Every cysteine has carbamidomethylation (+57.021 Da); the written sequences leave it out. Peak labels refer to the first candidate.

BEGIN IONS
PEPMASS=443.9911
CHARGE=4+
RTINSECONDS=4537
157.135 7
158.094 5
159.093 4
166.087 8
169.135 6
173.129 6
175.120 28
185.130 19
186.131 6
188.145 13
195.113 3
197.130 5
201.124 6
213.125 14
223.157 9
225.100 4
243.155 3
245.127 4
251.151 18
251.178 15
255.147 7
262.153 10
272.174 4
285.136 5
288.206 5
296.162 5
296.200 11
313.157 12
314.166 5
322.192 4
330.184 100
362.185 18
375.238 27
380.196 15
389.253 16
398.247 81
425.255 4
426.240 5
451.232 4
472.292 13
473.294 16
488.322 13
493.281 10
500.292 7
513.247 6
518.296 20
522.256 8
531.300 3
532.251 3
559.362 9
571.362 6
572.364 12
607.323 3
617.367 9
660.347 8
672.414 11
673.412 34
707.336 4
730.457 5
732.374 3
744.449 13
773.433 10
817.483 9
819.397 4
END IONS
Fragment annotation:
175.120 y1 +R
288.206 y2 +L
389.253 y3 +T
518.296 y4 +E
617.367 y5 +V
730.457 y6 +I
817.483 y7 +S
251.151 b2 +HL
380.196 b3 +E
493.281 b4 +I
607.323 b5 +N
819.397 b7 +PD
522.256 b9^2 +HS
158.094 y1-NH3
500.292 y4-H2O
362.185 b3-H2O
513.247 b9-H2O^2
223.157 a2
Candidate: HLEINPDHSIVETLR
Chance of being right: 99%
Mods: none; Formula: C77H125N23O25; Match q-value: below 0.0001

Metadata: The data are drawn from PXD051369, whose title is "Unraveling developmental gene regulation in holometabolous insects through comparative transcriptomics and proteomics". Organism: Bombyx mori. Recorded for this sample: material: whole animal; time: egg, freshly laid (white); stage: egg. Protease for the digest: trypsin. MS2 spectra: HCD, acquired on Orbitrap Exploris 480.